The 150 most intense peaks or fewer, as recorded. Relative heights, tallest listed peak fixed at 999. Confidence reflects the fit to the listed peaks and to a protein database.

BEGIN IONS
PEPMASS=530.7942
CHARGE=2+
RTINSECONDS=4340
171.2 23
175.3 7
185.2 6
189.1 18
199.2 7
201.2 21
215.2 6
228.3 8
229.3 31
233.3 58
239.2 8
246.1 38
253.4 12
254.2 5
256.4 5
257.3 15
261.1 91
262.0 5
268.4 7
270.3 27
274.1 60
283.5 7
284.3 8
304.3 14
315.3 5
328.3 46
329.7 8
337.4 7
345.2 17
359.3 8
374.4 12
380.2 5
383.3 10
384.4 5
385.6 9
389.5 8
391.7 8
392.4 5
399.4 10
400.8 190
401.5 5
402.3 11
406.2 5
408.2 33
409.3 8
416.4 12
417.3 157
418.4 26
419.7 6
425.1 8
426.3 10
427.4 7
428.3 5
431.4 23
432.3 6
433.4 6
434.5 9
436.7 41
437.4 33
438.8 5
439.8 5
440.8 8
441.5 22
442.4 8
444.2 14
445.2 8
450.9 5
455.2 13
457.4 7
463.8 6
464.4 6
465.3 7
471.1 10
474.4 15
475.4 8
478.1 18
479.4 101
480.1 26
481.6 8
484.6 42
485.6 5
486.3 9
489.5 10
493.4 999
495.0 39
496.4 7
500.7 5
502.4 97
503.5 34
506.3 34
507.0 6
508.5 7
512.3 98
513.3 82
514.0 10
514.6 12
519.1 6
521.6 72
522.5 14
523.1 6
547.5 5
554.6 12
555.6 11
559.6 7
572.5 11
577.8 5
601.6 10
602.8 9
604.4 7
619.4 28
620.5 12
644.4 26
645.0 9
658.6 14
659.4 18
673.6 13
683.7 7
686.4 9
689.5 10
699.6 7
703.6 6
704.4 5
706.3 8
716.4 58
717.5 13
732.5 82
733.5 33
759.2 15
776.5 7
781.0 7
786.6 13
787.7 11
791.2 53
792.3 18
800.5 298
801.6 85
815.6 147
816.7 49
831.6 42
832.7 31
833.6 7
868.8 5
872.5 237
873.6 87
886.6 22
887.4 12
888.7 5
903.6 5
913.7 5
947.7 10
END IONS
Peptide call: IRFPSDVGLG
Estimated confidence: firm
Also possible: -
Mods: none; Chemical formula: C48H77N13O14; Monoisotopic mass: 1059.5713 Da; Precursor mass error: +2.4 ppm; Intensity explained: 40%; Backbone bonds with an ion: 6 of 9; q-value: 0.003; Protein: Isocitrate dehydrogenase [NADP] (icd, Q1D6J3); Specificity: one end was not made by the enzyme
What each peak is:
  246.1 y3
  644.4 y7
  270.3 b2
  417.3 b3
  716.4 b6
  815.6 b7
  872.5 b8
  493.4 b9 2+
  171.2 y2-H2O
  418.4 b3 isotope
  717.5 b6 isotope
  816.7 b7 isotope
  873.6 b8 isotope

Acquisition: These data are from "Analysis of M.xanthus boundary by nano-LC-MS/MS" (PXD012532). The sample is from Myxococcus xanthus DK 1622. Proteomics of Myxococcus xanthus colony boundaries formed between wild-type DK1622 and the incompatible immunity mutant ΔMXAN_0049 on agar plates. Cells from the boundary zone are compared with cells from non-boundary interaction zones (DK1622 against DK1622 and ΔMXAN_0049 against ΔMXAN_0049), with three biological replicates each. Sample details: strain: DK1622; material: colony cells from interaction zone; medium: CTT agar (1.5%); pairing: wild type with wild type (non-boundary); genotype: wild type. The protein sample was treated with trypsin for digestion. Spectra from LTQ Orbitrap Velos, fragmentation method CID. MS2 resolution: low (0.5 m/z tolerance).